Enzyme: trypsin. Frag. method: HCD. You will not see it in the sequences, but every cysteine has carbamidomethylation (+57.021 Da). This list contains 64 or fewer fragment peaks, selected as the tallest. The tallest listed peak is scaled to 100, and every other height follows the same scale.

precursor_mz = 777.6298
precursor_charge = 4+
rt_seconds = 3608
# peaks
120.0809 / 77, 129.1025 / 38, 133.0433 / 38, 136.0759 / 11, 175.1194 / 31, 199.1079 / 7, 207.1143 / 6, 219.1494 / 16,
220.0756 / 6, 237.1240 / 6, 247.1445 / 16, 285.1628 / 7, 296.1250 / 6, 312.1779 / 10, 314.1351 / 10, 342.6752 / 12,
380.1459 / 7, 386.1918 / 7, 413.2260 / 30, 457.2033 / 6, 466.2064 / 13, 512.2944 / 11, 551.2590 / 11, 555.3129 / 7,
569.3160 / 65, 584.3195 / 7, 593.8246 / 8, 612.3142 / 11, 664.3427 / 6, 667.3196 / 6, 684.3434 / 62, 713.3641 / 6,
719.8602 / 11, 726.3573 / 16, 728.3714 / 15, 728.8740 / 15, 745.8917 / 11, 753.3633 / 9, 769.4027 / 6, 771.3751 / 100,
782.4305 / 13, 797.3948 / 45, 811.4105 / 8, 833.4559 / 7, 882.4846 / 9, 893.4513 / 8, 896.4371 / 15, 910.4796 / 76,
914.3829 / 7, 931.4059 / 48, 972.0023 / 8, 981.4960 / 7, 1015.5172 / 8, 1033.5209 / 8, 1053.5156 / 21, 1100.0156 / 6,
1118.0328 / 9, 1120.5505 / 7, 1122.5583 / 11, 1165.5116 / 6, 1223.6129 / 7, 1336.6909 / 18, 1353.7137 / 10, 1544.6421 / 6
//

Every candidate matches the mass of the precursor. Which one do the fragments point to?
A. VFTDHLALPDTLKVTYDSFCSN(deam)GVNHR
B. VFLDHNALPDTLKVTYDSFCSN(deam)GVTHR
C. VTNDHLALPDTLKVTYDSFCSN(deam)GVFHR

B; VFLDHNALPDTLKVTYDSFCSN(deam)GVTHR. Matched b and y ions by option: 4 for A, 26 for B and 3 for C.

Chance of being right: 0.99
Peak labels:
immonium F: 120.0809
immonium C(cam): 133.0433
immonium Y: 136.0759
y1: 175.1194
y3^2: 207.1143
a2: 219.1494
b2: 247.1445
y5^2: 285.1628
internal-PDT-18: 296.1250
y2: 312.1779
internal-PDT: 314.1351
y6^2: 342.6752
internal-TYD: 380.1459
y7^2: 386.1918
y3: 413.2260
y8-18^2: 457.2033
y8^2: 466.2064
y4: 512.2944
internal-PDTLK: 555.3129
y5: 569.3160
a5: 584.3195
b5: 612.3142
y6-17: 667.3196
y6: 684.3434
b6: 726.3573
y7-18: 753.3633
a7: 769.4027
y7: 771.3751
b14^2: 782.4305
b7: 797.3948
a8: 882.4846
b8-17: 893.4513
b8: 910.4796
y8-17: 914.3829
y8: 931.4059
b17^2: 972.0023
b18^2: 1015.5172
b10: 1122.5583
y10: 1165.5116
b11: 1223.6129
b12: 1336.6909
y13: 1544.6421